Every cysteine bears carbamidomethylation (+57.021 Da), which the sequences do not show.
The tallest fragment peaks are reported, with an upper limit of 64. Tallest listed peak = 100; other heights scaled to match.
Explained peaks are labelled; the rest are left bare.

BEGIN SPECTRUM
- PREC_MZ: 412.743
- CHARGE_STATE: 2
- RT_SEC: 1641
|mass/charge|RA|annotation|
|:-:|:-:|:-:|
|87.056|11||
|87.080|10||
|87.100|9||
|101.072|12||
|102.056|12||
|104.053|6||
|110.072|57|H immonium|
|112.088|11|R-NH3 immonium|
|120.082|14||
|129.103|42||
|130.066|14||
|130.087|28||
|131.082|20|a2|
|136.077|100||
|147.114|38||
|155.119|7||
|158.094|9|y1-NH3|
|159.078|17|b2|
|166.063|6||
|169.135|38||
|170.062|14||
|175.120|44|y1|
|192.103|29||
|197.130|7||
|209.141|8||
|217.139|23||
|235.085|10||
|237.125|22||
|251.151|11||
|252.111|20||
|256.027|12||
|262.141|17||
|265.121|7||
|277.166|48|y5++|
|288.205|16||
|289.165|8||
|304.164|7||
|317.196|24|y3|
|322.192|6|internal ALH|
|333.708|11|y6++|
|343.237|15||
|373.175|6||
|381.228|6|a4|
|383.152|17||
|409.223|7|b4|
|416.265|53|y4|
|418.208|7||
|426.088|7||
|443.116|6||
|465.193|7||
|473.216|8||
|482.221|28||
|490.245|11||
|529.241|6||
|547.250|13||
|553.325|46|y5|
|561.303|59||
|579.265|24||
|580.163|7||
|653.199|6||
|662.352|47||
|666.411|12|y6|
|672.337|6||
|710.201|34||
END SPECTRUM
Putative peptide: SALHVAAR
ID confidence: 0.99
PTMs: none
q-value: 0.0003
Order taken from the database: S1-A2

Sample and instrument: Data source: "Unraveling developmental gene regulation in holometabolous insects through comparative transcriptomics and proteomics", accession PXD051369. Sample from Bombyx mori. The sample: material: whole animal; time: egg, freshly laid (white); stage: egg. Digestion: trypsin. Tandem mass spectra were obtained on Orbitrap Exploris 480 by means of HCD fragmentation.